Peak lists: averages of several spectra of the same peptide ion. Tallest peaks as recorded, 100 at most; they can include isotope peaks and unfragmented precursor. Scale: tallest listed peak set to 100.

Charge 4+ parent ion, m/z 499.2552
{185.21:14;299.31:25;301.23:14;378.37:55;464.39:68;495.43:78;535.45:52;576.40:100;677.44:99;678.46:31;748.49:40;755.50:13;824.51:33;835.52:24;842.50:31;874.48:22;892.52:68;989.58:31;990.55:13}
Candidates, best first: {"RAVHAYGSFLGSATTYHR": 0.99}
Chemical formula: C89H132N28O25; Bond coverage: 10 of 17; Residues the ladder does not order: R1-H4, Y6-G7, T15-R18
Ion assignments: 576.40 y4, 677.44 y5, 495.43 b9++, 464.39 b4, 892.52 y8, 378.37 b7++, 535.45 b5, 748.49 y6, 824.51 b8-H2O, 989.58 b9, 842.50 b8, 678.46 y5 M+1, 299.31 a3, 835.52 y7, 874.48 y8-H2O, 990.55 b9 M+1, 755.50 b7

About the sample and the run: The sample was sourced from Zea mays. The fragmentation method was HCD. Fragment tolerance: 0.5 m/z.